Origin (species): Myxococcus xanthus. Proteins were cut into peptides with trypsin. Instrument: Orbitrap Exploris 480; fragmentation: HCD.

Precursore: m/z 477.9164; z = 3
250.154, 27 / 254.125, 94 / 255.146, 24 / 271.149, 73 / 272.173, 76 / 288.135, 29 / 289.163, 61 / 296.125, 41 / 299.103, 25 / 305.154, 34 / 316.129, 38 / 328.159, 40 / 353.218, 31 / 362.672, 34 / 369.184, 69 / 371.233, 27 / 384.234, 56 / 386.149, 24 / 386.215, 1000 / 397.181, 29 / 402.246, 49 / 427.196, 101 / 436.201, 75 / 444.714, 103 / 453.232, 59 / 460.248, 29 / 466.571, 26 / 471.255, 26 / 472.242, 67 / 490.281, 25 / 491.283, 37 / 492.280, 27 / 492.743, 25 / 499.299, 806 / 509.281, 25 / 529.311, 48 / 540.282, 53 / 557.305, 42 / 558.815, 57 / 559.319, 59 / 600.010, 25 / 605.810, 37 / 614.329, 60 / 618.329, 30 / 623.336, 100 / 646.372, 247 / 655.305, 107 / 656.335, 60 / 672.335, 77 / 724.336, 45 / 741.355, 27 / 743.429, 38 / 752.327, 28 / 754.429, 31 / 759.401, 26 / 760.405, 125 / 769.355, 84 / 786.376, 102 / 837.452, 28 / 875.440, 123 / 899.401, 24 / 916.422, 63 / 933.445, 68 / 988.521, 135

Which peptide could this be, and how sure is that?
WEKLDNFINRP
Chance of being right: 0.99

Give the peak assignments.
250.154 (y4 2+), 255.146 (y2-NH3), 272.173 (y2), 288.135 (a2), 316.129 (b2), 328.159 (b5-NH3 2+), 369.184 (y3-NH3), 384.234 (internal INR), 386.215 (y3), 427.196 (b3-NH3), 471.255 (internal KLDN), 472.242 (precursor-NH3 3+), 499.299 (y4), 529.311 (a4), 540.282 (b4-NH3), 557.305 (b4), 558.815 (y9 2+), 559.319 (y9 2+ isotope), 614.329 (y10-H2O 2+), 623.336 (y10 2+), 646.372 (y5), 655.305 (b5-NH3), 672.335 (b5), 760.405 (y6), 769.355 (b6-NH3), 786.376 (b6), 875.440 (y7), 916.422 (b7-NH3), 933.445 (b7), 988.521 (y8)